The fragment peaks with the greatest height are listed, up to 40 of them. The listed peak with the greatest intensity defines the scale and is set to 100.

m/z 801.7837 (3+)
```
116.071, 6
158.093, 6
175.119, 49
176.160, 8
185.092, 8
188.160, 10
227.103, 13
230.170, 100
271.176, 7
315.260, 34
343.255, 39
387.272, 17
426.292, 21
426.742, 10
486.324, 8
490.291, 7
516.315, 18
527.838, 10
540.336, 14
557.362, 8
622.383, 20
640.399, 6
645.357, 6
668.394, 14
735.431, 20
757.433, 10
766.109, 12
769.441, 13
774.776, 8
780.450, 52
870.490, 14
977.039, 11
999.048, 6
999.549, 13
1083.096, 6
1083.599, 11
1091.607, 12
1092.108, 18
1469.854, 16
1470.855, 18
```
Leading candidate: [+229.1629]-LM[+15.9949]NQTTPEIQK[+229.1629]EEVIR (confidence 99%)
Molecular formula: C98[13C]8H181N25[15N]2O33S | Share of listed intensity explained: 72% | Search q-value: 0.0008 | Protein's organism: Mus musculus | Precursor neutral mass: 2402.329 Da | Order not shown by the fragments: N3-T6, P7-E8, I9-K11, V14-I15
Peak labels:
y1-NH3	158.093
y1	175.119
tag ion	230.170
y2-NH3	271.176
a1	315.260
b1	343.255
y3	387.272
b2-CH4SO	426.292
b2	490.291
y4	516.315
b3-CH4SO	540.336
y8^2+	622.383
y5	645.357
b4-CH4SO	668.394
y10^2+	735.431
b5-CH4SO	769.441
precursor-CH4SO^3+	780.450
b6-CH4SO	870.490
y10	1469.854
y10 isotope	1470.855

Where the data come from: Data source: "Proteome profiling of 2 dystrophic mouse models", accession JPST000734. Source organism: Mus musculus. Conditions of this sample: strain: C57BL/6 background; material: tibialis anterior muscle; health: mixed: healthy and Duchenne muscular dystrophy models; time: 16 weeks of age; multiplexed genotypes: wild type, mdx, mdx52 (3 mice each); fraction: IEF fraction 71. Protein digestion was performed with trypsin. The instrument in this experiment was Q Exactive; ions were fragmented by HCD.